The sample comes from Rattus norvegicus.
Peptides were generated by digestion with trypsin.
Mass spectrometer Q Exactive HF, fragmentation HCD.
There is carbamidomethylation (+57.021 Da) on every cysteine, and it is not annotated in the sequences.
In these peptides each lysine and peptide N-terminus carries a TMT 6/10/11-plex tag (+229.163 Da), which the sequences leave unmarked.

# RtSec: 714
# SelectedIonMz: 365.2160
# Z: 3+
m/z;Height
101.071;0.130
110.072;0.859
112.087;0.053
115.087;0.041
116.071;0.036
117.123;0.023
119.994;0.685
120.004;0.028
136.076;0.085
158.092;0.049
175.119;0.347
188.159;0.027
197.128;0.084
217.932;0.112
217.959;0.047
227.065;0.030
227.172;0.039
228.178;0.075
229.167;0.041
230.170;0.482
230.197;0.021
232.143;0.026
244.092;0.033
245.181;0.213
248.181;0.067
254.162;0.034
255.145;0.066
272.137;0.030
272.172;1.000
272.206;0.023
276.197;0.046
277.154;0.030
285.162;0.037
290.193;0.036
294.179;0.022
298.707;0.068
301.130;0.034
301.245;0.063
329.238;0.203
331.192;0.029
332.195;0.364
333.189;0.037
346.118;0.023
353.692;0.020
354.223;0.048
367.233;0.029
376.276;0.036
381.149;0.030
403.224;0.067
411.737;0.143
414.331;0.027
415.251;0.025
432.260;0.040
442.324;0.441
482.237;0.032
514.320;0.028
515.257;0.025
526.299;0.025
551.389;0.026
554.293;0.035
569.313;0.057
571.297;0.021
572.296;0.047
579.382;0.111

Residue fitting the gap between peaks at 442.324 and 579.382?
They sit 137.058 apart, and that matches histidine (H) (residue mass 137.059).

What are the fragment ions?
175.119 (y1), 272.172 (y2), 515.257 (y4), 329.238 (b1), 442.324 (b2), 579.382 (b3), 290.193 (b3^2), 354.223 (b4^2), 411.737 (b5^2), 158.092 (y1-17), 254.162 (y2-18), 255.145 (y2-17), 403.224 (b5-17^2), 301.245 (a1), 414.331 (a2), 551.389 (a3), 244.092 (int. QD), 381.149 (int. HQD), 101.071 (imm(Q)), 110.072 (imm(H)), 112.087 (imm(R-17)), 230.170 (tag ion)

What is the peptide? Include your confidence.
#1 VLHQDPR: 99%

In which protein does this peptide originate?
Gonadotropin-releasing hormone receptor (Gnrhr, P30969), residues 240 to 246 (shared; other genes: 1).

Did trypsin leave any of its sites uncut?
Count: 0.

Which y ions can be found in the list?
y1, y2 and y4.